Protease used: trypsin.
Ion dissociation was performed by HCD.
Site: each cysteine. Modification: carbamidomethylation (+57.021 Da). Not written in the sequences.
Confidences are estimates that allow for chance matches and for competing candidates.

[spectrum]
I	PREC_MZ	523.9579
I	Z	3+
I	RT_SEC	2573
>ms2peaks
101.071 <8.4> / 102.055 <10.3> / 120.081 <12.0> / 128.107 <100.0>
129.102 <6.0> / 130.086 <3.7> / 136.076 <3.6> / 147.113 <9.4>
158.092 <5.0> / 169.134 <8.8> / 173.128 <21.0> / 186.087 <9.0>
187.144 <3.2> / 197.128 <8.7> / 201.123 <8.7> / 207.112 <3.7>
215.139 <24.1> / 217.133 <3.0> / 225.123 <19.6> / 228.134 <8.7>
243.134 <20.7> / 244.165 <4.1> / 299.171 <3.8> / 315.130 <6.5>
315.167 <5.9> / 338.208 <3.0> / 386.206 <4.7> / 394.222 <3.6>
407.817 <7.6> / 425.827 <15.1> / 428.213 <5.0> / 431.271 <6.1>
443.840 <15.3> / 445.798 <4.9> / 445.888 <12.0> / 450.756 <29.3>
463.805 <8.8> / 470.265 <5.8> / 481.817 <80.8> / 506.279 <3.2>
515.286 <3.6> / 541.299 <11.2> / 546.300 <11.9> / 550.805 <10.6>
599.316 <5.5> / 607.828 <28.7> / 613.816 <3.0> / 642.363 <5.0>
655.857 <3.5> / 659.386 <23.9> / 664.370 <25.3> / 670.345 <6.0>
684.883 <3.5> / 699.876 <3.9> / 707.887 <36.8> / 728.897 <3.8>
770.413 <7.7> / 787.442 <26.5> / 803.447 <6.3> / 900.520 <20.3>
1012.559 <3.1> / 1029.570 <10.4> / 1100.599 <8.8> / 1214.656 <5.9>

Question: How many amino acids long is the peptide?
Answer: A total of 13 residues.

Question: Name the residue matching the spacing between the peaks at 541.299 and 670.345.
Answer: The separation is 129.046, consistent with glutamate (E) at residue mass 129.043.

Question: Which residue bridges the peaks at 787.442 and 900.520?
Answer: The spacing of 113.078 matches leucine or isoleucine (L/I), whose residue mass is 113.084.

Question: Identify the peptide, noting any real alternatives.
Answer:
1. (+42.01)-LSLNAELQLDRQK, near certain

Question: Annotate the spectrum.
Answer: y1+ 147.113; y3+ 431.271; y4+ 546.300; y5+ 659.386; y6+ 787.442; y6++ 394.222; y7+ 900.520; y8+ 1029.570; y8++ 515.286; y9+ 1100.599; y9++ 550.805; y10+ 1214.656; y10++ 607.828; y11++ 664.370; y12++ 707.887; b2+ 243.134; b4+ 470.265; b5+ 541.299; b6+ 670.345; y1-H2O+ 129.102; y1-NH3+ 130.086; y5-NH3+ 642.363; y6-NH3+ 770.413; y8-H2O++ 506.279; y10-NH3++ 599.316; y11-NH3++ 655.857; b2-H2O+ 225.123; b3-H2O+ 338.208; a1+ 128.107; a2+ 215.139; NA-CO internal 158.092; SL-CO internal 173.128; NA internal 186.087; SL internal 201.123; LN internal 228.134; LNA internal 299.171; NAE internal 315.130; SLN internal 315.167; SLNA internal 386.206; LNAE internal 428.213; immonium Q 101.071; immonium E 102.055

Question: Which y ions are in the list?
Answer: y1, y3, y4, y5, y6, y7, y8, y9, y10, y11 and y12.

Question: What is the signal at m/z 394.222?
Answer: You are looking at y6++ at m/z 394.222, which corresponds to the last 6 residues (QLDRQK), charge 2+.

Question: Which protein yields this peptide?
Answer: Integrin alpha-IIb (ITGA2B, P08514), residues 533 to 545.